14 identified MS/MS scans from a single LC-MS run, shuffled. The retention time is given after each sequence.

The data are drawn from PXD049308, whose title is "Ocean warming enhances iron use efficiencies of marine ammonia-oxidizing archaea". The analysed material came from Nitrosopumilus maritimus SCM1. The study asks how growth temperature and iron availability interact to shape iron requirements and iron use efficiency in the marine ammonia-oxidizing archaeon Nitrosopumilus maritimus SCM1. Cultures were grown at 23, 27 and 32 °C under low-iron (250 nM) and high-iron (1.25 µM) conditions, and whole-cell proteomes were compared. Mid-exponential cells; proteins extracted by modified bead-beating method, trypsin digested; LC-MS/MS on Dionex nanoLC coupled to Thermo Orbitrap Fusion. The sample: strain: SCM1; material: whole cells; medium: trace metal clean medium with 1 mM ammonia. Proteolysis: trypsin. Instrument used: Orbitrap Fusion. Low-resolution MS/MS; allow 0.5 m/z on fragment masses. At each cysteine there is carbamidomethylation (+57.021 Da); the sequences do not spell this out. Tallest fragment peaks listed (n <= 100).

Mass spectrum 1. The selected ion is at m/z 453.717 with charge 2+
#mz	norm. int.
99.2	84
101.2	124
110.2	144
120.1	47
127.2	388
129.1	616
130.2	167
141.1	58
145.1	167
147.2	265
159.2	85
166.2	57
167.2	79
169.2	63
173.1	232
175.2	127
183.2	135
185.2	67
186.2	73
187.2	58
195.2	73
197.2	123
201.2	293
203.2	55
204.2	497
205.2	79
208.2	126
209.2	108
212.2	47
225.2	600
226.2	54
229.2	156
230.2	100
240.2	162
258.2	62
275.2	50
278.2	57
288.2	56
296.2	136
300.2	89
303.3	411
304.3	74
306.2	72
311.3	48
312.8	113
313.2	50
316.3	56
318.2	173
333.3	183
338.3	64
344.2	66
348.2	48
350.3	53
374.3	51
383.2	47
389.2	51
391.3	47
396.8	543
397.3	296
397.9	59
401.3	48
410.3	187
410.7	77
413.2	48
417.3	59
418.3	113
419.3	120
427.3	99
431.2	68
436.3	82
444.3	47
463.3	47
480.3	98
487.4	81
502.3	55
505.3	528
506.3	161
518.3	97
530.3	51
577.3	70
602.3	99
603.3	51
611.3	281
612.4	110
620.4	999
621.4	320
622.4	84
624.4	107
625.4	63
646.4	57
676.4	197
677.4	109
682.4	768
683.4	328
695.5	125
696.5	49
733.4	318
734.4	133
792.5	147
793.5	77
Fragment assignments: 147.2 y1 | 204.2 y2 | 303.3 y3 | 418.3 y4 | 505.3 y5 | 620.4 y6 | 733.4 y7 | 173.1 b2 | 129.1 y1-18 | 186.2 y2-18 | 602.3 y6-18 | 383.2 b4-18 | 145.1 a2 | 258.2 a3 | 506.3 y5+i | 621.4 y6+i | 734.4 y7+i
Top hit: GDLDSDVGK isolated at M+1
Estimated confidence: 90%
Other contenders: SHAMTGFR, 5%
Recorded at 6.4 min

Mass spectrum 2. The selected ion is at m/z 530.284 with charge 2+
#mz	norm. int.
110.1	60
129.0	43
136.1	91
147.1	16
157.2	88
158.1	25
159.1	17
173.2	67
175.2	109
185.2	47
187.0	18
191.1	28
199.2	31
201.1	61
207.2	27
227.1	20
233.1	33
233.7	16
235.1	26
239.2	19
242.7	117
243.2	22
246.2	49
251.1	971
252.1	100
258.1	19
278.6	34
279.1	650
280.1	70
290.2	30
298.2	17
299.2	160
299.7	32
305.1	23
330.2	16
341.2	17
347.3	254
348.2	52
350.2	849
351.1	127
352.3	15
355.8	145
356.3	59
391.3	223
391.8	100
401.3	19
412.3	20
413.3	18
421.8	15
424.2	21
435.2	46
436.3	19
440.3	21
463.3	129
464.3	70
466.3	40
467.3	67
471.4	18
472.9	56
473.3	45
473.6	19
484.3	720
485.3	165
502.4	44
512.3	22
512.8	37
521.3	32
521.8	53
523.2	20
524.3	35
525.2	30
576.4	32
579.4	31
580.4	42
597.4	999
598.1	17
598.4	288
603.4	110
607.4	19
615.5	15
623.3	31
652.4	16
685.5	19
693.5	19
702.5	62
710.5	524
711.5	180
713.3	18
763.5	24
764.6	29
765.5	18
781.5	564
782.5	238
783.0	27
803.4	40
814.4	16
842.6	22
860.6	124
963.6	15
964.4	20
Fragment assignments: 175.2 y1 | 246.2 y2 | 347.3 y3 | 484.3 y4 | 242.7 y4^2 | 597.4 y5 | 299.2 y5^2 | 710.5 y6 | 355.8 y6^2 | 781.5 y7 | 391.3 y7^2 | 472.9 y8^2 | 279.1 b2 | 350.2 b3 | 463.3 b4 | 576.4 b5 | 157.2 y1-18 | 466.3 y4-18 | 467.3 y4-17 | 579.4 y5-18 | 580.4 y5-17 | 763.5 y7-18 | 764.6 y7-17 | 251.1 a2 | 435.2 a4 | 110.1 imm H | 136.1 imm Y | 351.1 b3+i | 485.3 y4+i | 711.5 y6+i | 765.5 y7-17+i | 782.5 y7+i
Top hit: DYAILHTAR
Estimated confidence: 99%
Other contenders: nothing close
Recorded at 15.5 min

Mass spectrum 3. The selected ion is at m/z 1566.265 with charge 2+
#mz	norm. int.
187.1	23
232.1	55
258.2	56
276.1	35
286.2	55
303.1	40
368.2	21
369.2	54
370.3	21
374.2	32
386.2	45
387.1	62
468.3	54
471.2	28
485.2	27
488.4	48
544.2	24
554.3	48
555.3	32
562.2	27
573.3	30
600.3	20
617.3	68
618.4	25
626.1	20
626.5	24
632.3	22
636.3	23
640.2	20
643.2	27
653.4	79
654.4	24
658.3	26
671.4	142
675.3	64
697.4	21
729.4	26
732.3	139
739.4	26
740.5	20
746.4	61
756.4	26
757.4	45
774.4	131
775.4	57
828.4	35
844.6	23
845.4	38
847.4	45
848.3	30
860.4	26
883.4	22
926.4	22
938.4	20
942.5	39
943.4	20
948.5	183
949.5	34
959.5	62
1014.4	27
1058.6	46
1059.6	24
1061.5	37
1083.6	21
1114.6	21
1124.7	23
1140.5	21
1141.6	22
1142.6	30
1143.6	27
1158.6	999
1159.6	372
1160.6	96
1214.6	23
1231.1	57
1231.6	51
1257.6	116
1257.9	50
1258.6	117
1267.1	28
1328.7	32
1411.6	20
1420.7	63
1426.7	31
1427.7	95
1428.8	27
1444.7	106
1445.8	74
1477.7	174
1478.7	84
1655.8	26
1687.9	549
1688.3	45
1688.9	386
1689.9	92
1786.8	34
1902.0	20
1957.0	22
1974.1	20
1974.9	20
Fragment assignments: 232.1 y2 | 303.1 y3 | 374.2 y4 | 488.4 y5 | 617.3 y6 | 732.3 y7 | 847.4 y8 | 948.5 y9 | 1061.5 y10 | 1158.6 y11 | 1257.6 y12 | 1420.7 y13 | 1477.7 y14 | 739.4 y14^2 | 1687.9 y16 | 844.6 y16^2 | 1786.8 y17 | 1231.1 y23^2 | 387.1 b3 | 671.4 b6 | 883.4 b8 | 1231.6 b11 | 1444.7 b13 | 1974.1 b18 | 471.2 y5-17 | 1140.5 y11-18 | 1141.6 y11-17 | 369.2 b3-18 | 468.3 b4-18 | 653.4 b6-18 | 1214.6 b11-17 | 1328.7 b12-17 | 1426.7 b13-18 | 1427.7 b13-17 | 1957.0 b18-17 | 258.2 a2 | 942.5 a9 | 618.4 y6+i | 848.3 y8+i | 949.5 y9+i | 1159.6 y11+i | 1428.8 b13-17+i | 1445.8 b13+i | 1478.7 y14+i | 1974.9 b18+i
Top hit: WVTVNAPDSFNNVPIGYVPITDDENAAGR
Estimated confidence: 99%
Other contenders: nothing close
Recorded at 43.7 min

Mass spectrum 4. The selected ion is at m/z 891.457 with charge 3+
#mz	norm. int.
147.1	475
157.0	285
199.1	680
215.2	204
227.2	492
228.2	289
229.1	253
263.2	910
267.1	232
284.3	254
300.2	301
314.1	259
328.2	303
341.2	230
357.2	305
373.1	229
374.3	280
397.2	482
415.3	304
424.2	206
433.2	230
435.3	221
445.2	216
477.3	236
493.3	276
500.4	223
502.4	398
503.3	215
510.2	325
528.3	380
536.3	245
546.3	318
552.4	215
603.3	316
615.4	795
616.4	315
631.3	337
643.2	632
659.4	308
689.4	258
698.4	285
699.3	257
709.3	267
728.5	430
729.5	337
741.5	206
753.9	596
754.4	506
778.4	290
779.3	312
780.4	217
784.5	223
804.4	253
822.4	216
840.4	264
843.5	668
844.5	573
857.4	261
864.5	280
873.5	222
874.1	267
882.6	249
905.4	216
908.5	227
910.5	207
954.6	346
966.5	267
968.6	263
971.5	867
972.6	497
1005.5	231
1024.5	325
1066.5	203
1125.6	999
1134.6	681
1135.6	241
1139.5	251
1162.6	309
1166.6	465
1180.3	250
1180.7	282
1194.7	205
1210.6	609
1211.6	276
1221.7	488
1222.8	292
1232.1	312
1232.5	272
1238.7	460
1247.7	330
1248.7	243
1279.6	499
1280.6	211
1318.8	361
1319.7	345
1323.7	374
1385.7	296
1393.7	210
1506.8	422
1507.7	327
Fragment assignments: 147.1 y1 | 374.3 y3 | 502.4 y4 | 615.4 y5 | 728.5 y6 | 843.5 y7 | 971.5 y8 | 1134.6 y9 | 1221.7 y10 | 1506.8 y13 | 753.9 y13^2 | 227.2 b2 | 328.2 b3 | 415.3 b4 | 528.3 b5 | 659.4 b6 | 822.4 b7 | 1166.6 b10 | 397.2 b4-18 | 804.4 b7-18 | 199.1 a2 | 300.2 a3 | 500.4 a5 | 616.4 y5+i | 972.6 y8+i | 1135.6 y9+i | 1222.8 y10+i | 1507.7 y13+i
Top hit: IITSIMYEQSPSTSYQDILQQVK
Estimated confidence: 99%
Other contenders: nothing close
Recorded at 43.6 min

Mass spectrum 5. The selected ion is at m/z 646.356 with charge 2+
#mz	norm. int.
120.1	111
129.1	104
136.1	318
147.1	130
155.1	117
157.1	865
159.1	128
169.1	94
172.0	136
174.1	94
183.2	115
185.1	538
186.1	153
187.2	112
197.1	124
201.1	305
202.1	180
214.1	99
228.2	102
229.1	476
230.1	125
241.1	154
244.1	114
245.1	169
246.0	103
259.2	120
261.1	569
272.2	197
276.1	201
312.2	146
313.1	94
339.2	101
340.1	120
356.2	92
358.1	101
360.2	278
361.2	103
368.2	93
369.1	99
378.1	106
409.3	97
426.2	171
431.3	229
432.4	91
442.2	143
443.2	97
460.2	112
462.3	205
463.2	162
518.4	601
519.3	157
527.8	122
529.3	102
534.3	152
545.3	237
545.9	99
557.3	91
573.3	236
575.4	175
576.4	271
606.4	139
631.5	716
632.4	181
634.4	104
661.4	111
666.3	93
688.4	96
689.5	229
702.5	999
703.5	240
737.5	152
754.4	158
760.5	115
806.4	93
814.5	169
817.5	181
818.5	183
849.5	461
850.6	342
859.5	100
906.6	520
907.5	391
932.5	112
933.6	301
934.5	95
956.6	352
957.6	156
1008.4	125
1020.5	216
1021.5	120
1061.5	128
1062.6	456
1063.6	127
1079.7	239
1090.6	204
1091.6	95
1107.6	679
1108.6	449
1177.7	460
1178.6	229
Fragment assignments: 147.1 y1 | 261.1 y3 | 360.2 y4 | 431.3 y5 | 518.4 y6 | 631.5 y7 | 702.5 y8 | 849.5 y9 | 906.6 y10 | 1020.5 y11 | 1107.6 y12 | 185.1 b2 | 272.2 b3 | 443.2 b5 | 661.4 b7 | 932.5 b10 | 129.1 y1-18 | 1090.6 y12-17 | 368.2 b4-18 | 369.1 b4-17 | 426.2 b5-17 | 573.3 b6-17 | 157.1 a2 | 244.1 a3 or y3-17 | 120.1 imm F | 432.4 y5+i | 519.3 y6+i | 632.4 y7+i | 703.5 y8+i | 1021.5 y11+i | 1091.6 y12-17+i | 1108.6 y12+i
Top hit: ALSNGFAISAVGGK
Estimated confidence: 99%
Other contenders: nothing close
Recorded at 25.0 min

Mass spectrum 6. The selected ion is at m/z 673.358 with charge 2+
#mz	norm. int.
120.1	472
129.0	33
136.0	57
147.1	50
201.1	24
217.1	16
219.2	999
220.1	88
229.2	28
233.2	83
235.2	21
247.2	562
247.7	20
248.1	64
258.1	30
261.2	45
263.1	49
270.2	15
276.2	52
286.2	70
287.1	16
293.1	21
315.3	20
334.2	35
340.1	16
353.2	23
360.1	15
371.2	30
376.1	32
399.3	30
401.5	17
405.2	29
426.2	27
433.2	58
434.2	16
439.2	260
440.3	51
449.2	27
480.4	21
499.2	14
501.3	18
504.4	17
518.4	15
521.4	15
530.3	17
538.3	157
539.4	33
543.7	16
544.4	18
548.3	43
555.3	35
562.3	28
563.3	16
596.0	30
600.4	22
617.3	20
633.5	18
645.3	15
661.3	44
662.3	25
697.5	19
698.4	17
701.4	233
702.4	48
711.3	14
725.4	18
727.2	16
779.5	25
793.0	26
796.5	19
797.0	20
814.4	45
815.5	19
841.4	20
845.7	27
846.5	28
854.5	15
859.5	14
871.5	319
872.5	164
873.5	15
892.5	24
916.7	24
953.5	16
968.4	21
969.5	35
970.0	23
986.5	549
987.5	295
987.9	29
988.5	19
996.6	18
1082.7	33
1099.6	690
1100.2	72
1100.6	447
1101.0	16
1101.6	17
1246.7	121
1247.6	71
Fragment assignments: 147.1 y1 | 276.2 y2 | 439.2 y3 | 538.3 y4 | 701.4 y5 | 814.4 y6 | 871.5 y7 | 986.5 y8 | 1099.6 y9 | 1246.7 y10 | 247.2 b2 | 645.3 b6 | 129.0 y1-18 | 258.1 y2-18 | 968.4 y8-18 | 969.5 y8-17 | 229.2 b2-18 | 219.2 a2 | 120.1 imm F | 136.0 imm Y | 440.3 y3+i | 539.4 y4+i | 702.4 y5+i | 815.5 y6+i | 872.5 y7+i | 987.5 y8+i | 1247.6 y10+i
Top hit: VFLDGIYVYEK
Estimated confidence: 99%
Other contenders: nothing close
Recorded at 35.7 min

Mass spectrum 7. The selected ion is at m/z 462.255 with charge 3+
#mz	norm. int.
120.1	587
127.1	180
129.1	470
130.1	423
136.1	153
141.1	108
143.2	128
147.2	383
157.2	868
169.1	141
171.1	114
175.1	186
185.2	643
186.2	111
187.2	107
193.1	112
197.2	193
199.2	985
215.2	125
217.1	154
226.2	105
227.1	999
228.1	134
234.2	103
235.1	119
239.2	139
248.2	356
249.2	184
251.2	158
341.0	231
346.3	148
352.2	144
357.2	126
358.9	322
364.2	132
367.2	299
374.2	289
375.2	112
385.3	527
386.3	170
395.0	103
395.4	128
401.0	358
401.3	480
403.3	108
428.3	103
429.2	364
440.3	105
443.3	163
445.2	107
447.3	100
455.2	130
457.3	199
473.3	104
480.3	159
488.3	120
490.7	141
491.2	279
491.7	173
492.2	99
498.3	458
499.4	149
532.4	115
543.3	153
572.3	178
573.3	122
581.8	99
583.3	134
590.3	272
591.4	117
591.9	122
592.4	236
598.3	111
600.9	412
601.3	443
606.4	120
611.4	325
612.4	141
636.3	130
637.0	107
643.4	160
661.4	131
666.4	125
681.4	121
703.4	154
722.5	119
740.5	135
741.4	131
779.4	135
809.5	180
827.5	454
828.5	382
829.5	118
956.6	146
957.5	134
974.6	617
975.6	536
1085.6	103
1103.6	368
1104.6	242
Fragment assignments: 147.2 y1 | 248.2 y2 | 385.3 y3 | 498.3 y4 | 611.4 y5 | 740.5 y6 | 827.5 y7 | 974.6 y8 | 1103.6 y9 | 600.9 y10^2 | 401.3 y10^3 | 636.3 y11^2 | 185.2 b2 | 129.1 y1-18 | 367.2 y3-18 | 480.3 y4-18 | 157.2 a2 | 120.1 imm F | 386.3 y3+i | 499.4 y4+i | 612.4 y5+i | 1104.6 y9+i
Top hit: IAPEFSELLHTK
Estimated confidence: 99%
Other contenders: nothing close
Recorded at 31.5 min

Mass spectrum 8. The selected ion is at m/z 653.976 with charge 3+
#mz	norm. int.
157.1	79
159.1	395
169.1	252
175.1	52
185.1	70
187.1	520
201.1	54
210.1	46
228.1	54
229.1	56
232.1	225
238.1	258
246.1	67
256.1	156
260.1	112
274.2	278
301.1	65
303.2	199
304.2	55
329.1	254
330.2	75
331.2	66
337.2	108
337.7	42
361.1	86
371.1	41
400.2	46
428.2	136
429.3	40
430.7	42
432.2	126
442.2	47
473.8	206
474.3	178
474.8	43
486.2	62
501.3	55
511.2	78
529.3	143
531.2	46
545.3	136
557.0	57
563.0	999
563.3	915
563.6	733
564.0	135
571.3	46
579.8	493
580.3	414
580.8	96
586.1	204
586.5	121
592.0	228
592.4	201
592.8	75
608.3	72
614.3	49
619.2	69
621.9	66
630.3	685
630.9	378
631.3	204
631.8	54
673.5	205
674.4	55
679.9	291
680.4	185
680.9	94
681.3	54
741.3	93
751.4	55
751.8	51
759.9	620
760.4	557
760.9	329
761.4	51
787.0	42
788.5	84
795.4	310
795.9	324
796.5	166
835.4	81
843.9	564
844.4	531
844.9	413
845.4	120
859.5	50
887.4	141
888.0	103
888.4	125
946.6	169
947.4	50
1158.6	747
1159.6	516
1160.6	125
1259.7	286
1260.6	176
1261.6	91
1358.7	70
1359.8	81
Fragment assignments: 175.1 y1 | 303.2 y2 | 432.2 y3 | 545.3 y4 | 673.5 y5 | 337.2 y5^2 | 788.5 y6 | 859.5 y7 | 946.6 y8 | 473.8 y8^2 | 531.2 y9^2 | 1158.6 y10 | 579.8 y10^2 | 1259.7 y11 | 630.3 y11^2 | 1358.7 y12 | 679.9 y12^2 | 759.9 y13^2 | 795.4 y14^2 | 843.9 y15^2 | 563.0 y15^3 | 887.4 y16^2 | 592.0 y16^3 | 187.1 b2 | 274.2 b3 | 371.1 b4 | 442.2 b5 | 157.1 y1-18 | 169.1 b2-18 | 256.1 b3-18 | 159.1 a2 | 246.1 a3 | 674.4 y5+i | 947.4 y8+i | 1159.6 y10+i | 1260.6 y11+i
Top hit: DASPACVTPDSADKLEQR
Estimated confidence: 99%
Other contenders: nothing close
Recorded at 13.9 min

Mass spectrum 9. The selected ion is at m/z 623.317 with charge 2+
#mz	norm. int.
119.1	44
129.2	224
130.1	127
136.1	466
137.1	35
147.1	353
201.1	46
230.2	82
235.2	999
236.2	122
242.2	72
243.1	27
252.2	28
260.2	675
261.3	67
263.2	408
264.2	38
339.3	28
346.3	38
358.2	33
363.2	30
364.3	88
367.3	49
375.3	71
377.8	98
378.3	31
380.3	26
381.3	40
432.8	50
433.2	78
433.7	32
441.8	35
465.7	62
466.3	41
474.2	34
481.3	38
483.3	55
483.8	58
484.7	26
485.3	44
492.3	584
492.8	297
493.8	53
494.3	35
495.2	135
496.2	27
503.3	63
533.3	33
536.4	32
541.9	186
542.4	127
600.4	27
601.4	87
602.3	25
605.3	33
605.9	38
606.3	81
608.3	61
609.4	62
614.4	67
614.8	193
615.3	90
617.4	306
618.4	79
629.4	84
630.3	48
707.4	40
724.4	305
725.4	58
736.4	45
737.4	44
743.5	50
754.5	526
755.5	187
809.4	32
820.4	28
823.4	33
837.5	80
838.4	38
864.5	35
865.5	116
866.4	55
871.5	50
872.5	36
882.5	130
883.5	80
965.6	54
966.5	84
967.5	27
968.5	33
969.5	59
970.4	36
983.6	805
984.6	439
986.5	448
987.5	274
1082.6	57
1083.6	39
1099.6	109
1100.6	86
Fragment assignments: 147.1 y1 | 260.2 y2 | 375.3 y3 | 503.3 y4 | 617.4 y5 | 754.5 y6 | 377.8 y6^2 | 882.5 y7 | 983.6 y8 | 263.2 b2 | 364.3 b3 | 492.3 b4 | 629.4 b5 | 743.5 b6 | 871.5 b7 | 986.5 b8 | 1099.6 b9 | 129.2 y1-18 | 242.2 y2-18 | 600.4 y5-17 | 736.4 y6-18 | 864.5 y7-18 | 865.5 y7-17 | 965.6 y8-18 | 966.5 y8-17 | 346.3 b3-18 | 474.2 b4-18 | 968.5 b8-18 | 969.5 b8-17 | 235.2 a2 | 601.4 a5 | 618.4 y5+i | 755.5 y6+i | 866.4 y7-17+i | 883.5 y7+i | 967.5 y8-17+i | 970.4 b8-17+i | 984.6 y8+i | 987.5 b8+i | 1100.6 b9+i
Top hit: YVTQHNQDLK
Estimated confidence: 99%
Other contenders: nothing close
Recorded at 5.0 min

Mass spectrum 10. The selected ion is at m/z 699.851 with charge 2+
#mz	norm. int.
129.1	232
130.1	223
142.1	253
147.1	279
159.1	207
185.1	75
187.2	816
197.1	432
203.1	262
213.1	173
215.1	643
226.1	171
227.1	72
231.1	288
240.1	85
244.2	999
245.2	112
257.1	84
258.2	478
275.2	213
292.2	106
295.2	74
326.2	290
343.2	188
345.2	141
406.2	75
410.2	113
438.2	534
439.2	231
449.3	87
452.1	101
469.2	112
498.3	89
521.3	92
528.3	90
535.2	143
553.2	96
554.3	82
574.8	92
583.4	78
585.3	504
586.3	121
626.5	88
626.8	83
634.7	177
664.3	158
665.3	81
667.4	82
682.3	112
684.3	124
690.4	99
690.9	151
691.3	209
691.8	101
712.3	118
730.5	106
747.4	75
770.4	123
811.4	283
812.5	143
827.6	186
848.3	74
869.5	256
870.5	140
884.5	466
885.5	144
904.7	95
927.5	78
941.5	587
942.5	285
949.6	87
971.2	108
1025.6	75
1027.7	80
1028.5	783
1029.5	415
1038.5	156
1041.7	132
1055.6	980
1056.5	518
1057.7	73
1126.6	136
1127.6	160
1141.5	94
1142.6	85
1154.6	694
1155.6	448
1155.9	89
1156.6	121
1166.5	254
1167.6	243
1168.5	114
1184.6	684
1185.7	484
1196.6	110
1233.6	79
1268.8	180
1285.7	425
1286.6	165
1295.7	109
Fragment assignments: 147.1 y1 | 275.2 y2 | 438.2 y3 | 585.3 y4 | 827.6 y6 | 884.5 y7 | 941.5 y8 | 1055.6 y9 | 528.3 y9^2 | 1184.6 y10 | 1285.7 y11 | 215.1 b2 | 129.1 y1-18 | 258.2 y2-17 | 1038.5 y9-17 | 197.1 b2-18 | 326.2 b3-18 | 498.3 b5-17 | 187.2 a2 | 690.9 precursor-18^2 | 586.3 y4+i | 885.5 y7+i | 942.5 y8+i | 1056.5 y9+i | 1185.7 y10+i | 1286.6 y11+i
Top hit: ITENGGEIFYQK
Estimated confidence: 99%
Other contenders: nothing close
Recorded at 19.0 min

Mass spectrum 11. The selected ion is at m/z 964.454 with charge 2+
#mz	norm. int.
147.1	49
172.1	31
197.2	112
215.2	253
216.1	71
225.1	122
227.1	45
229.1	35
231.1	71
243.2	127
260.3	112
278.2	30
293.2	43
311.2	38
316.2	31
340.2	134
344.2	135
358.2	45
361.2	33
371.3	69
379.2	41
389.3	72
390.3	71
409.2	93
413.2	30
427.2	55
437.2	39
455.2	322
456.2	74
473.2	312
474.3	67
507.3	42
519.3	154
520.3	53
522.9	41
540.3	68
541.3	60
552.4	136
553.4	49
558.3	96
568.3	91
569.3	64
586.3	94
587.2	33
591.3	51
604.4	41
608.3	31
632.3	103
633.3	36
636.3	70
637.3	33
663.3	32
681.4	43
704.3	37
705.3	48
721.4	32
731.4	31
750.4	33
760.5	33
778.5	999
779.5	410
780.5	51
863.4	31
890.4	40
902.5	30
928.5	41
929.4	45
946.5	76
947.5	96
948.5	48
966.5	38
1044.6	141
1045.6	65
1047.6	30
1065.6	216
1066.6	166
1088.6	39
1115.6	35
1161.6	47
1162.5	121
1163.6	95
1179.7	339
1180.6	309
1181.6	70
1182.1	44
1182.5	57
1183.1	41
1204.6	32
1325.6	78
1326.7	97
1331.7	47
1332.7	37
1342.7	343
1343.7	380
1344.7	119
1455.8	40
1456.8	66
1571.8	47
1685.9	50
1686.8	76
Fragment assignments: 147.1 y1 | 260.3 y2 | 389.3 y3 | 552.4 y4 | 681.4 y5 | 778.5 y6 | 1065.6 y8 | 1179.7 y9 | 1342.7 y10 | 1455.8 y11 | 1685.9 y13 | 243.2 b2 | 358.2 b3 | 473.2 b4 | 586.3 b5 | 863.4 b7 | 371.3 y3-18 | 760.5 y6-18 | 1047.6 y8-18 | 1161.6 y9-18 | 1162.5 y9-17 | 1325.6 y10-17 | 225.1 b2-18 | 340.2 b3-18 | 455.2 b4-18 | 568.3 b5-18 | 731.4 b6-18 | 947.5 b8-17 | 215.2 a2 | 558.3 a5 | 721.4 a6 | 474.3 b4+i | 553.4 y4+i | 587.2 b5+i | 779.5 y6+i | 948.5 b8-17+i | 1066.6 y8+i | 1163.6 y9-17+i | 1180.6 y9+i
Top hit: EIDDLYNTWPEYELK
Estimated confidence: 99%
Other contenders: nothing close
Recorded at 40.9 min

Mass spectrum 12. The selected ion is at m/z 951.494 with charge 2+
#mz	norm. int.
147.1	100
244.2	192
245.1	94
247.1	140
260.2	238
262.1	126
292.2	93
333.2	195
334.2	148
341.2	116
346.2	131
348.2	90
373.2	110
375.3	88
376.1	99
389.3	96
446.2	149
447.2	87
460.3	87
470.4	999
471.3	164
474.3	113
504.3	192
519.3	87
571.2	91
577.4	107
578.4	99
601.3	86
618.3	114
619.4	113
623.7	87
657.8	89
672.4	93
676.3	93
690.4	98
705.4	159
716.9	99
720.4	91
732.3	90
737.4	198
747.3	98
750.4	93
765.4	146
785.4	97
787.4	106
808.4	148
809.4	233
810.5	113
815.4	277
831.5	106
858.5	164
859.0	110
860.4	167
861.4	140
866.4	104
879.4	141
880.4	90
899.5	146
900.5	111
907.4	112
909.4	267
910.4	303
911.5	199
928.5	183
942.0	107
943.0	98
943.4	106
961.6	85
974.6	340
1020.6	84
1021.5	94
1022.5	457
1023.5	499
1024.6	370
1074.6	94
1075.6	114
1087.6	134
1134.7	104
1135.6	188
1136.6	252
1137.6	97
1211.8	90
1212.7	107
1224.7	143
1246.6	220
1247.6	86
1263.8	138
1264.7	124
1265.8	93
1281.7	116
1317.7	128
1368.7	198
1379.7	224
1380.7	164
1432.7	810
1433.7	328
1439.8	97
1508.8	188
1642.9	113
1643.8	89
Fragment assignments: 147.1 y1 | 260.2 y2 | 373.2 y3 | 470.4 y4 | 974.6 y9 | 1087.6 y10 | 1224.7 y11 | 1281.7 y12 | 1368.7 y13 | 1439.8 y14 | 858.5 y16^2 | 334.2 b3 | 815.4 b8 | 928.5 b9 | 1246.6 b12 | 1317.7 b13 | 1432.7 b14 | 1642.9 b16 | 910.4 b9-18 | 787.4 a8 | 471.3 y4+i | 911.5 b9-18+i | 1247.6 b12+i | 1433.7 b14+i | 1643.8 b16+i
Top hit: SVFEASGHLGNFADPIIK
Estimated confidence: 99%
Other contenders: nothing close
Recorded at 36.0 min

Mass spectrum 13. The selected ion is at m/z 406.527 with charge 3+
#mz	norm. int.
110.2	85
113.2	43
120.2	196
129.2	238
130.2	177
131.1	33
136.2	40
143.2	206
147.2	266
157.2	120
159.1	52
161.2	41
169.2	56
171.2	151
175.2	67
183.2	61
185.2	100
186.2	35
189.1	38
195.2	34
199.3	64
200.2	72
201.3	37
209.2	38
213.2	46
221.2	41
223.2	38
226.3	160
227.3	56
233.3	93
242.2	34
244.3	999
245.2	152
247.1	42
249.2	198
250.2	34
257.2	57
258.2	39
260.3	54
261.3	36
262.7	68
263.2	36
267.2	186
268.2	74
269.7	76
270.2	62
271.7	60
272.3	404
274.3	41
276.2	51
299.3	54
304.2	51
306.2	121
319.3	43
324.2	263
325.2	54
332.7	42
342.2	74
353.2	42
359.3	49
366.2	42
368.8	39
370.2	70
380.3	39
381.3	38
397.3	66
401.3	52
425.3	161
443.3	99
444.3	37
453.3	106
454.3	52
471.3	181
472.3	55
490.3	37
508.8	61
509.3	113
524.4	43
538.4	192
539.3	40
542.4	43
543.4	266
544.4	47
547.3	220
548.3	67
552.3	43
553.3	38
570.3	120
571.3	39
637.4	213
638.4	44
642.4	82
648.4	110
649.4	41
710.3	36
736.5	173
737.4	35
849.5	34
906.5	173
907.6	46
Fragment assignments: 147.2 y1 | 244.3 y2 | 359.3 y3 | 490.3 y4 | 547.3 y5 | 648.4 y6 | 267.2 b2 | 324.2 b3 | 471.3 b4 | 570.3 b5 | 129.2 y1-18 | 226.3 y2-18 | 342.2 y3-17 | 249.2 b2-18 | 306.2 b3-18 | 453.3 b4-18 | 443.3 a4 | 110.2 imm H | 120.2 imm F | 548.3 y5+i | 571.3 b5+i | 649.4 y6+i
Top hit: EHGFVTGMDPK
Estimated confidence: 99%
Other contenders: nothing close
Recorded at 12.7 min

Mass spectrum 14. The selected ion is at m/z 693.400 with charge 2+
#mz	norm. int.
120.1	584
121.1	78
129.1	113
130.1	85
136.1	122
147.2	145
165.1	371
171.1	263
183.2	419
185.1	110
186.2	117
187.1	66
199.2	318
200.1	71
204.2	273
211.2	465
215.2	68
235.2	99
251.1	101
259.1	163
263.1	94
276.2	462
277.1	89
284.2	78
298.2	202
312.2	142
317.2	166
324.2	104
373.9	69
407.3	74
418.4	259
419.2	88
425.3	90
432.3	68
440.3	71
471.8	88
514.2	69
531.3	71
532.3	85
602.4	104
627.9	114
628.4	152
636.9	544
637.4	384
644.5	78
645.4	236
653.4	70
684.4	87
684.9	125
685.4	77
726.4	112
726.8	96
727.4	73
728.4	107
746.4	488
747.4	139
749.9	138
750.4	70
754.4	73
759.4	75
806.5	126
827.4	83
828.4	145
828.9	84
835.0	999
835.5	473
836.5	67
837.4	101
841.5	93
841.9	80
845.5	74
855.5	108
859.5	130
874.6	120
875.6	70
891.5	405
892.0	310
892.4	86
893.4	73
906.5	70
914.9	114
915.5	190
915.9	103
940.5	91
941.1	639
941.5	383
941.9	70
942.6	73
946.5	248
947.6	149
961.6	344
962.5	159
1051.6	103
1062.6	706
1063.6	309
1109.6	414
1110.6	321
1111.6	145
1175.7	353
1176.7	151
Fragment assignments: 147.2 y1 | 204.2 y2 | 317.2 y3 | 418.4 y4 | 531.3 y5 | 644.5 y6 | 759.4 y7 | 874.6 y8 | 961.6 y9 | 1062.6 y10 | 1175.7 y11 | 636.9 y12^2 | 211.2 b2 | 324.2 b3 | 425.3 b4 | 855.5 b8 | 129.1 y1-18 | 186.2 y2-18 | 407.3 b4-18 | 837.4 b8-18 | 1051.6 b10-18 | 183.2 a2 | 940.5 a9 | 684.4 precursor-18^2 | 419.2 y4+i | 875.6 y8+i | 962.5 y9+i | 1063.6 y10+i | 1176.7 y11+i
Top hit: LPLTSDDLITIGK
Estimated confidence: 99%
Other contenders: nothing close
Recorded at 34.9 min